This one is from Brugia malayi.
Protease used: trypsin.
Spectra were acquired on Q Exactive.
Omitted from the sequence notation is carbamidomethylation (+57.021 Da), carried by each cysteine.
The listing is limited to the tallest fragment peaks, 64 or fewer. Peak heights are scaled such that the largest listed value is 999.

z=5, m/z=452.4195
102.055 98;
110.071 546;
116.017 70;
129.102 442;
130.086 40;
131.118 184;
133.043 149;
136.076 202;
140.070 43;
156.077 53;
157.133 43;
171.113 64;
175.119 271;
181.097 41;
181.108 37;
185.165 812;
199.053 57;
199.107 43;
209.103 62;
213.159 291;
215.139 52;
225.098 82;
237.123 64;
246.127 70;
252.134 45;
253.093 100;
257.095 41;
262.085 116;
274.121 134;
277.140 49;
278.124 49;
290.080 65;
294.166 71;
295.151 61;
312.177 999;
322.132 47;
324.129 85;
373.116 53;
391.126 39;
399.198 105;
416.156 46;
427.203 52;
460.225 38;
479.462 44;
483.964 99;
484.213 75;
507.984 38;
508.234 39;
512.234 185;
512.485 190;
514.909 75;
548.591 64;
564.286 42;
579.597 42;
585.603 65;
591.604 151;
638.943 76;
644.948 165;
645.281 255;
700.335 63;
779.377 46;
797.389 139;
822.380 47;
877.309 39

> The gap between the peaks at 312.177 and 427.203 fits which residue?
Observed 115.026, residue mass 115.027, matched to asparagine (N) with deamidation.

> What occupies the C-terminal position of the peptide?
The residue is arginine (R).

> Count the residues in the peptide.
Number of residues: 19.

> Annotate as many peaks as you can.
- y1, 175.119
- y2, 312.177
- y3, 427.203
- y6, 700.335
- y7, 797.389
- y7++, 399.198
- y10++, 564.286
- y13+++, 514.909
- y14++, 822.380
- y14+++, 548.591
- y15+++, 591.604
- y16+++, 644.948
- b2, 213.159
- y2-H2O, 294.166
- y2-NH3, 295.151
- y7-H2O, 779.377
- a2, 185.165
- int. PT-CO, 171.113
- int. PT-H2O, 181.097
- int. HA-CO, 181.108
- int. PT, 199.107
- int. HA, 209.103
- int. DH-CO, 225.098
- int. LC-CO, 246.127
- int. DH, 253.093
- int. CE-CO, 262.085
- int. LC, 274.121
- int. CE, 290.080
- int. DHA, 324.129
- int. CET-H2O, 373.116
- int. CET, 391.126
- int. YDH, 416.156
- immonium E, 102.055
- immonium H, 110.071
- immonium C(cam), 133.043
- immonium Y, 136.076
- y16+++ iso1, 645.281

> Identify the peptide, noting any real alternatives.
LVLCETYDHAMKPTATN[+0.9840]HR, 0.99

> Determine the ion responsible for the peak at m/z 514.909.
At m/z 514.909 the ion is y13+++, which denotes the last 13 residues (YDHAMKPTATNHR), charge 3+.

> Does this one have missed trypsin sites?
None were missed.

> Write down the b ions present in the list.
b2.